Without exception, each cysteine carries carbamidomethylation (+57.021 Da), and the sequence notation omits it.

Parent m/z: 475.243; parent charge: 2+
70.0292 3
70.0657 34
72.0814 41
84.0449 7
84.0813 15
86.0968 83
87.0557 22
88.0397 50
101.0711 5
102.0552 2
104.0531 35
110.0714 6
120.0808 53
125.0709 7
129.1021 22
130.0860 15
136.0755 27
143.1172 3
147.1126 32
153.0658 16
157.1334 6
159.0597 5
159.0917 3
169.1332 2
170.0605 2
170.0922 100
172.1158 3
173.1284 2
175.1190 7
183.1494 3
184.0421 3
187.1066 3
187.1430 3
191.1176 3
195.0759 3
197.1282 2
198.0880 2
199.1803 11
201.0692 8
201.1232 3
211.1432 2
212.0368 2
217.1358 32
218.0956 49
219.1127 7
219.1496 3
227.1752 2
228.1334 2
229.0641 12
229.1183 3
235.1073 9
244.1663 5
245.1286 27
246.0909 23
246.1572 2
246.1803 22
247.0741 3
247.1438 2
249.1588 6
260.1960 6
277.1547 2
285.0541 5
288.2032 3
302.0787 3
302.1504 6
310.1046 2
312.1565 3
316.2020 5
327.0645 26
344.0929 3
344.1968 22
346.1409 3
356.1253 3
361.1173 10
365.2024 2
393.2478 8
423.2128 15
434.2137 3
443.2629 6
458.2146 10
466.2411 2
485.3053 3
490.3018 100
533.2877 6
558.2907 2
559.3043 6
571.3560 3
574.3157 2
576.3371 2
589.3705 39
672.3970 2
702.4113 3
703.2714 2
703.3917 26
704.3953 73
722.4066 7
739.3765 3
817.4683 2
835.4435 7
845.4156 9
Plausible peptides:
  NMDVPFVK | 99%
Modified residues: none
Chemical formula: C43H68N10O12S
Theoretical neutral mass: 948.4739 Da
Share of listed intensity explained: 56%
Bonds covered: 7 of 7
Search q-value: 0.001
From protein: Eukaryotic translation initiation factor 5A (NEZAVI_LOCUS14339, A0A9P0HP65)
Residues: 108-115
Organism: Nezara viridula
Observed mass: 948.471 Da
Order not fixed by the main ion series: none
Ion assignments: imm. P (70.0657); imm. V (72.0814); imm. K-NH3 (84.0813); a1 (87.0557); imm. D (88.0397); imm. M (104.0531); imm. F (120.0808); y1-H2O (129.1021); y1-NH3 (130.0860); y1 (147.1126); internal VP-CO (169.1332); internal VP (197.1282); a2 (218.0956); internal FV-CO (219.1496); b2-NH3 (229.0641); internal PF (245.1286); b2 (246.0909); y2 (246.1803); internal MD (247.0741); internal FV (247.1438); internal DVP (312.1565); b3-NH3 (344.0929); internal VPF (344.1968); internal MDV (346.1409); b3 (361.1173); y3 (393.2478); internal VPFV (443.2629); prec-H2O(2+) (466.2411); y4 (490.3018); y5 (589.3705); y6 (704.3953); y7 (835.4435)

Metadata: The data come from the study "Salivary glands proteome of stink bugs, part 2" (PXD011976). Derived from Nezara viridula. Peptides were produced with trypsin as the protease. Spectra were acquired on Q Exactive Plus.